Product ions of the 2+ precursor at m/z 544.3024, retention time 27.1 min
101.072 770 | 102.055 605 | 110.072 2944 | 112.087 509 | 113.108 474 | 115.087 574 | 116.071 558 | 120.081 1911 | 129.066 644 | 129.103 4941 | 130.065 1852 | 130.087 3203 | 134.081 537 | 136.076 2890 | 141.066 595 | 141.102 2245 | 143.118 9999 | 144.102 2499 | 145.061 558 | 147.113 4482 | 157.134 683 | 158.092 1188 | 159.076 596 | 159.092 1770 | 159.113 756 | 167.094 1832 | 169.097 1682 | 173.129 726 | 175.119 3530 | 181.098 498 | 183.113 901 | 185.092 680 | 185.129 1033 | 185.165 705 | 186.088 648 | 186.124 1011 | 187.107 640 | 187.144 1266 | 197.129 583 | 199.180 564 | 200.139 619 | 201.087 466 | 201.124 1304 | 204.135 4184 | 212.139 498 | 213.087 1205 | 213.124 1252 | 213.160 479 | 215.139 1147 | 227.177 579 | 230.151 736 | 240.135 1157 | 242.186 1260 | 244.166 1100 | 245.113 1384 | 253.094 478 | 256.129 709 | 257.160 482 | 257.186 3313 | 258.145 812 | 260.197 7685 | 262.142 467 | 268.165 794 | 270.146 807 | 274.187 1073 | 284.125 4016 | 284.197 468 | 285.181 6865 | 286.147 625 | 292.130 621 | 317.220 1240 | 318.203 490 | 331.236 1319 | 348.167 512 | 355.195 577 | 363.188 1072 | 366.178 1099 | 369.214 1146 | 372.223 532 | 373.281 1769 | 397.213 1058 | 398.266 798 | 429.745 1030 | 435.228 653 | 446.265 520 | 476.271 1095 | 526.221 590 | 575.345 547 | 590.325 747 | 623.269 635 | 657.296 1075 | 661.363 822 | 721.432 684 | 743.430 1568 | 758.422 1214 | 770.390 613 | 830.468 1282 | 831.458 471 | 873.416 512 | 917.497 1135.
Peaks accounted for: 147.113: y1, 262.142: y2, 363.188: y3, 476.271: y4, 575.345: y5, 743.430: y7, 372.223: y7²⁺, 830.468: y8, 917.497: y9, 258.145: b2, 129.103: y1-H2O, 130.087: y1-NH3, 245.113: y2-NH3, 240.135: b2-H2O, 143.118: a1, 230.151: a2, 256.129: int(SPA), 268.165: int(PAV), 284.197: int(AVI)
Ranked matches:
#1 [Carbamidomethyl]-LSSPAVITDK (confidence 90%)
PTMs: carbamidomethylation on the N-terminus
Formula: C47H82N12O17
Calculated mass: 1086.5921 Da
Precursor error: -1.7 ppm
Share of listed intensity explained: 26%
Bond coverage: 8 of 9
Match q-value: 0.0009
Residues the ladder does not order: P4-A5

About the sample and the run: The proteins had been digested by trypsin. The instrument in this experiment was Q Exactive HF-X.